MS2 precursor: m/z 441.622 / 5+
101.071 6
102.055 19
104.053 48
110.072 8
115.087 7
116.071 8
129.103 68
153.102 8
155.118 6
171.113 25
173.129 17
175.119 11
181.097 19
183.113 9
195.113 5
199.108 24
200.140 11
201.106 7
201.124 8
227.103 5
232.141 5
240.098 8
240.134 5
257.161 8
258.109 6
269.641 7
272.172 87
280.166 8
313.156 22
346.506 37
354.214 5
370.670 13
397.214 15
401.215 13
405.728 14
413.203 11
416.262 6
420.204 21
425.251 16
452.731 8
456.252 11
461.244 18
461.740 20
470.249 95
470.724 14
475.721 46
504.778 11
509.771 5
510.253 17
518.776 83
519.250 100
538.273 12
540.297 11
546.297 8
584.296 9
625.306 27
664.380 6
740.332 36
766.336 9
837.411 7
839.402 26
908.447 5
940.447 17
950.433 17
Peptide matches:
  KAGPAKEQEPMPTVDSHEPR, probability 99%
Formula: C93H150N28O32S
Share of listed intensity explained: 78%
Cleavages seen: 16 of 19
From protein: Jupiter microtubule associated homolog 2 (JPT2, Q9H910)
Taxon: Homo sapiens
What each peak is:
mz,ion
175.119,y1
272.172,y2
401.215,y3
538.273,y4
269.641,y4++
625.306,y5
313.156,y5++
740.332,y6
370.670,y6++
839.402,y7
420.204,y7++
940.447,y8
470.724,y8++
519.250,y9++
346.506,y9+++
200.140,b2
257.161,b3
354.214,b4
425.251,b5
405.728,b8++
470.249,b9++
518.776,b10++
584.296,b11++
183.113,b2-NH3
240.134,b3-NH3
664.380,b7-H2O
397.214,b8-NH3++
461.244,b9-H2O++
461.740,b9-NH3++
509.771,b10-H2O++
171.113,int PT-CO
173.129,int TV-CO
181.097,int PT-H2O
199.108,int PT
201.124,int TV
227.103,int EP
240.098,int EQ-H2O
258.109,int EQ
413.203,int PTVD
101.071,immonium Q
102.055,immonium E
104.053,immonium M
110.072,immonium H

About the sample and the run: Sample source (organism): Homo sapiens. The sample: strain: K562; material: cytoplasmic fraction; extract: total protein; method: nanoLC-MS/MS Q Exactive Plus, data-dependent. Protein cleavage by trypsin. Spectra were acquired by HCD fragmentation.